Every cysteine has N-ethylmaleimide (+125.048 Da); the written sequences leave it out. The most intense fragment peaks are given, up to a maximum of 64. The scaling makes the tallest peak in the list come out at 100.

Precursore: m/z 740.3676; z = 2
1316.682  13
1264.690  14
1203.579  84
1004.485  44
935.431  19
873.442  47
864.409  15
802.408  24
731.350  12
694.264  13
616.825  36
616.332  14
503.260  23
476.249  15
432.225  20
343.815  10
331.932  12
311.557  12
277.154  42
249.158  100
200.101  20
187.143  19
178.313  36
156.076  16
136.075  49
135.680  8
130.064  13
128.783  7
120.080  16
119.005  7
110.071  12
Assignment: YIAQMADALAYLH (confident)
Molecular formula: C68H102N16O19S | Matched intensity: 64% | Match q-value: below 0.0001 | Measured neutral mass: 1478.721 Da | Cleavage: one end was not made by the enzyme
Labelled peaks: H immonium = 110.071, Y immonium = 136.075, y1 = 156.076, int AQ = 200.101, a2 = 249.158, b2 = 277.154, y3 = 432.225, b4 = 476.249, y4 = 503.260, y7 = 802.408, y8 = 873.442, y9 = 1004.485, y11 = 1203.579

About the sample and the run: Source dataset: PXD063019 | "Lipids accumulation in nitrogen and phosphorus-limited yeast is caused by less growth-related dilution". Species listed for the study: Yarrowia lipolytica and Rhodotorula toruloides. Sample details: strain: IFO0880; material: cells; method: label-free data-dependent acquisition, Orbitrap Fusion Lumos. enzyme=trypsin. Precursor fragmentation: HCD.